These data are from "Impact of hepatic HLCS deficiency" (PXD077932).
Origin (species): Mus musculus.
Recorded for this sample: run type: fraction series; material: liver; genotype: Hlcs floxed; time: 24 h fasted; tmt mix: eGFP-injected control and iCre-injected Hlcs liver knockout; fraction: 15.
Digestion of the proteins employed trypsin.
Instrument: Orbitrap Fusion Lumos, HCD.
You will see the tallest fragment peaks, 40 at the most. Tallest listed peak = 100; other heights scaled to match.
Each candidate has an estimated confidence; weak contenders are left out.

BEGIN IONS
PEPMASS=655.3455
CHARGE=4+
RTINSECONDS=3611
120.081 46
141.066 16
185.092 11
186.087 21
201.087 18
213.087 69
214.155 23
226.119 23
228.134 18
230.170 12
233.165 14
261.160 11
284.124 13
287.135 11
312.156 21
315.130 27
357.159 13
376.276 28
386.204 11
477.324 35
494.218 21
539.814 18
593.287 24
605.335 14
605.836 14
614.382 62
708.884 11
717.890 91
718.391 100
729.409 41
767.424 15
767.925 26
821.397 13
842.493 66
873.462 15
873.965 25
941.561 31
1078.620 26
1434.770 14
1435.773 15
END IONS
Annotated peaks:
376.276,y1
477.324,y2
614.382,y3
729.409,y4
842.493,y5
941.561,y6
1078.620,y7
539.814,y7 2+
605.335,y8 2+
1434.770,y10
717.890,y10 2+
767.424,y11 2+
186.087,b3
315.130,b4
708.884,y10-H2O 2+
287.135,a4
873.462,parent 3+
185.092,PD-CO internal
201.087,AE internal
213.087,PD internal
226.119,PQ internal
228.134,VQ internal
233.165,IF-CO internal
261.160,IF internal
284.124,APD internal
312.156,PDV internal
357.159,PQM internal
494.218,PQMH internal
593.287,PQMHV internal
120.081,immonium F
230.170,intact tag
605.836,y8 2+ isotope
718.391,y10 2+ isotope
767.925,y11 2+ isotope
1435.773,y10 isotope
Ranked matches:
1. GGAEVQIFAPDVPQMHVIDHTK[TMT6plex] 99%
Elemental formula: C114[13C]4H185N30[15N]O34S | Calculated mass: 2617.3525 Da | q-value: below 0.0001 | Observed mass: 2617.353 Da | Residues the ladder does not order: G1-A3, V5-D11, P13-Q14